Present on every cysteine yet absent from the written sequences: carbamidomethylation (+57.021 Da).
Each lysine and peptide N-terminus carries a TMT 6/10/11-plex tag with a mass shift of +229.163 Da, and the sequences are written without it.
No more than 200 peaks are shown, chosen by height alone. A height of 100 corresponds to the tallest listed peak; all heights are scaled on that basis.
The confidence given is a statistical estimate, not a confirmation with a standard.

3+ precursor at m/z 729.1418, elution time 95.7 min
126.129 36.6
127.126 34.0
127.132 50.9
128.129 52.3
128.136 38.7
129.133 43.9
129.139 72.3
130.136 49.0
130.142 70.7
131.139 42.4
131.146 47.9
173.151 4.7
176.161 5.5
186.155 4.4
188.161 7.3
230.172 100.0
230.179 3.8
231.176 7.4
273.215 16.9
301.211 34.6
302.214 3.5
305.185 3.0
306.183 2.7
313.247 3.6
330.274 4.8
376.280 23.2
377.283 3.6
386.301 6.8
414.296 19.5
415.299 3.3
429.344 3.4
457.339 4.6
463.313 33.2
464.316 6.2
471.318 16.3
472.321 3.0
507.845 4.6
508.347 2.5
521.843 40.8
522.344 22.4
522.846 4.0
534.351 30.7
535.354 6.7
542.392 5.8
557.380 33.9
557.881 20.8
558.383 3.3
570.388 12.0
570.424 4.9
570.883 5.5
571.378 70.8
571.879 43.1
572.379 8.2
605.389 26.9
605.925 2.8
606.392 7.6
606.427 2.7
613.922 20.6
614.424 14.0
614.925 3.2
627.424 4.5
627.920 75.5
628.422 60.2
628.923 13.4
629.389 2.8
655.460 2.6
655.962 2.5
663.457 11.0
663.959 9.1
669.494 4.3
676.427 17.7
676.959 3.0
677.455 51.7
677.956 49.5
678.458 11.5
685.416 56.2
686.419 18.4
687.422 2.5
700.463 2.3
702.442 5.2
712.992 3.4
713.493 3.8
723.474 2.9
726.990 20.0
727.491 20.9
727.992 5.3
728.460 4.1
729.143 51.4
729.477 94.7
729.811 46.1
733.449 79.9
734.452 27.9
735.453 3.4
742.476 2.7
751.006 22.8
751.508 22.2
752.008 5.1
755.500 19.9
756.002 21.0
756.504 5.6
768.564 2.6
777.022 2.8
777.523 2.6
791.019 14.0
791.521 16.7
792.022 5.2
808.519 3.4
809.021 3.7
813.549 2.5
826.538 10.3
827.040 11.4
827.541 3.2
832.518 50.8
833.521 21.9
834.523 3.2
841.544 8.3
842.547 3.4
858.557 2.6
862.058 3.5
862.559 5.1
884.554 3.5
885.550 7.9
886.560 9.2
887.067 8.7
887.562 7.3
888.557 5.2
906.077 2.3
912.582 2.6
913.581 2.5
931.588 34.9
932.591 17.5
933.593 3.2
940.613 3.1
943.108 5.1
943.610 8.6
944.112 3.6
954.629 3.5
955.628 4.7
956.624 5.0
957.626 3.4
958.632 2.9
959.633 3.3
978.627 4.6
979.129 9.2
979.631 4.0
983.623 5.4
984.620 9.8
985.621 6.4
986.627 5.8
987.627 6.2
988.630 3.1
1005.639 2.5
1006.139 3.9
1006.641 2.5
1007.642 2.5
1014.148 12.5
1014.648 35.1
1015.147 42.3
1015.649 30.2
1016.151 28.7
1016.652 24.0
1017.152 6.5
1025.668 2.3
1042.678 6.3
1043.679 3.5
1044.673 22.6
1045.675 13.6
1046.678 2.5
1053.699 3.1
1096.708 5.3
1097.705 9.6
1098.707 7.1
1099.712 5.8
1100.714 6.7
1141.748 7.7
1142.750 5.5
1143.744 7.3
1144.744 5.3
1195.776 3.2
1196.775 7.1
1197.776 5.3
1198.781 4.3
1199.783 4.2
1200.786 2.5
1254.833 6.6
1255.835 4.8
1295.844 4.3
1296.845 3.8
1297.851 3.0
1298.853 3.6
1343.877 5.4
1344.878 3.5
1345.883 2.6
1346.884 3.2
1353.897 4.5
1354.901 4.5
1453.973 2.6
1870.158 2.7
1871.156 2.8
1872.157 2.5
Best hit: ALGVDKVIVVGAAASK [99%]
Molecular formula: C91[13C]12H180N21[15N]3O26
Precursor error: +10.1 ppm
Intensity explained: 78%
Cleavages seen: 15 of 15
Protein's organism: Desulfitobacterium hafniense
Neutral mass: 2184.404 Da
Fragment ions:
376.280 y1+
463.313 y2+
534.351 y3+
605.389 y4+
676.427 y5+
733.449 y6+
832.518 y7+
931.588 y8+
1044.673 y9+
1143.744 y10+
751.006 y11++
808.519 y12++
886.560 y14++
943.108 y15++
301.211 b1+
414.296 b2+
471.318 b3+
570.388 b4+
685.416 b5+
1042.678 b6+
521.843 b6++
1141.748 b7+
571.378 b7++
1254.833 b8+
627.920 b8++
1353.897 b9+
677.455 b9++
726.990 b10++
755.500 b11++
791.019 b12++
826.538 b13++
862.058 b14++
273.215 a1+
386.301 a2+
542.392 a4+
723.474 prec-NH3+++
729.143 prec+++
429.344 KV-CO internal
457.339 KV internal
570.424 KVI internal
629.389 GVDK internal
669.494 KVIV internal
230.172 cleaved tag
126.129 reporter
127.126 reporter
127.132 reporter
128.129 reporter
128.136 reporter
129.133 reporter
129.139 reporter
130.136 reporter
130.142 reporter
131.139 reporter
131.146 reporter
231.176 cleaved tag 13C
302.214 b1+ 13C
377.283 y1+ 13C
415.299 b2+ 13C
464.316 y2+ 13C
472.321 b3+ 13C
522.344 b6++ 13C
522.846 b6++ 13C2
535.354 y3+ 13C
571.879 b7++ 13C
572.379 b7++ 13C2
606.392 y4+ 13C
628.422 b8++ 13C
628.923 b8++ 13C2
677.956 b9++ 13C
678.458 b9++ 13C2
686.419 b5+ 13C
687.422 b5+ 13C2
727.491 b10++ 13C
727.992 b10++ 13C2
729.477 prec+++ 13C
729.811 prec+++ 13C2
734.452 y6+ 13C
735.453 y6+ 13C2
751.508 y11++ 13C
752.008 y11++ 13C2
756.002 b11++ 13C
756.504 b11++ 13C2
791.521 b12++ 13C
792.022 b12++ 13C2
809.021 y12++ 13C
827.040 b13++ 13C
827.541 b13++ 13C2
833.521 y7+ 13C
834.523 y7+ 13C2
862.559 b14++ 13C
887.067 y14++ 13C
887.562 y14++ 13C2
932.591 y8+ 13C
933.593 y8+ 13C2
943.610 y15++ 13C
944.112 y15++ 13C2
1043.679 b6+ 13C
1045.675 y9+ 13C
1046.678 y9+ 13C2
1142.750 b7+ 13C
1144.744 y10+ 13C
1255.835 b8+ 13C
1354.901 b9+ 13C

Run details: This sample is of Desulfitobacterium hafniense DCB-2 origin. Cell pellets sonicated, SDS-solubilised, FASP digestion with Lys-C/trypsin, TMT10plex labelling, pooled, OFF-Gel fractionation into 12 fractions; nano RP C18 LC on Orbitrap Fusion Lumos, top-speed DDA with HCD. The sample: strain: DCB-2; material: cells; extract: OFF-Gel peptide fraction; fraction: 11. Proteolytic enzyme: trypsin. The spectra come from Orbitrap Fusion Lumos, and fragmentation was by HCD.